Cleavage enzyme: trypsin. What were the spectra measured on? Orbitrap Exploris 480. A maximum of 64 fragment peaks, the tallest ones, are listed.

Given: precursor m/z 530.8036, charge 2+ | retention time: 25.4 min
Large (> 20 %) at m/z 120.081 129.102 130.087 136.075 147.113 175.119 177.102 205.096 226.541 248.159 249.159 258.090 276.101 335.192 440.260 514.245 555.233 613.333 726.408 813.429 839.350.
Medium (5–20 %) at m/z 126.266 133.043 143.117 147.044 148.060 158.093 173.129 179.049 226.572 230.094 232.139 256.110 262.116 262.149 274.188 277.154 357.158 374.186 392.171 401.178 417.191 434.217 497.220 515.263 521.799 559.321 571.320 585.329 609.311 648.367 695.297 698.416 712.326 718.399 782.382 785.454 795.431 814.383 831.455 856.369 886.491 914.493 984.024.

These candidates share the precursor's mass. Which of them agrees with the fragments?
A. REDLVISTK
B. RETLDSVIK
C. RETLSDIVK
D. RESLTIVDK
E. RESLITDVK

It is A, REDLVISTK.

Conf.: 0.98
Peak assignments:
y1 147.113
y2 248.159
y3 335.192
b3 401.178
b5 613.333
b6 726.408
b8 914.493
y1-H2O 129.102
y1-NH3 130.087
y8-H2O 886.491
b7-H2O 795.431
a6 698.416
prec-H2O^2 521.799